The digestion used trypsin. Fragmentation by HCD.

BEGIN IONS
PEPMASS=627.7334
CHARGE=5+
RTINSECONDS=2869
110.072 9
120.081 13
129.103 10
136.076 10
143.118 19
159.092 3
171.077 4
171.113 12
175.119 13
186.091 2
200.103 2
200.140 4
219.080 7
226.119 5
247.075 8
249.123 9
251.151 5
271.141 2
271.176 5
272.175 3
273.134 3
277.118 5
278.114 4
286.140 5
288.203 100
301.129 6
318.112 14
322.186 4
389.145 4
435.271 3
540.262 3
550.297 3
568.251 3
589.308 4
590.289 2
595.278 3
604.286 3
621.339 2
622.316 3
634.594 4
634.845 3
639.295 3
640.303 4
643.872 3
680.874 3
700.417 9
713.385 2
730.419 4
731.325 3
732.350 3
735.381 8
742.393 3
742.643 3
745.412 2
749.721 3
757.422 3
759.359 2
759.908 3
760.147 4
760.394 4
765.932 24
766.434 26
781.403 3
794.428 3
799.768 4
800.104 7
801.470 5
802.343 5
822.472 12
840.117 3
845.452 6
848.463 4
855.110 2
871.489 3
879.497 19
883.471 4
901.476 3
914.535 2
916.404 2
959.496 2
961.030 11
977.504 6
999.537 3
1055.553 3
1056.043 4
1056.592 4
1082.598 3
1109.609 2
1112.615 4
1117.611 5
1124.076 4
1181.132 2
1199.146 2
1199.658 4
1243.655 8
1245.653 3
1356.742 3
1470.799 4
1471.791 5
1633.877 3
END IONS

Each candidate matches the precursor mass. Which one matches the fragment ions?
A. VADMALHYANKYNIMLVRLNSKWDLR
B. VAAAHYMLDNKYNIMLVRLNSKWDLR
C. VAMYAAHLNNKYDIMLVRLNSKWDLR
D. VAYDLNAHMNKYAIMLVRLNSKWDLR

It is A, VADMALHYANKYNIMLVRLNSKWDLR.

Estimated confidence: 0.99
Interpreted peaks:
- immonium H, 110.07
- immonium Y, 136.08
- a2, 143.12
- immonium W, 159.09
- b2, 171.11
- y1, 175.12
- DM-28 internal, 219.08
- DM internal, 247.08
- LH internal, 251.15
- y2-17, 271.18
- HY-28 internal, 273.13
- YN internal, 278.11
- b3, 286.14
- y2, 288.20
- HY internal, 301.13
- ADM internal, 318.11
- ALH internal, 322.19
- y4, 589.31
- y10^2, 643.87
- y11^2, 700.42
- y18^3, 745.41
- y12-17^2, 757.42
- y12^2, 765.93
- y12^2+i, 766.43
- y19^3, 799.77
- y19^3+i, 800.10
- y13^2, 822.47
- y20^3, 845.45
- y14^2, 879.50
- y15^2, 961.03
- y18^2, 1117.61
- y19^2, 1199.15
- y19^2+i, 1199.66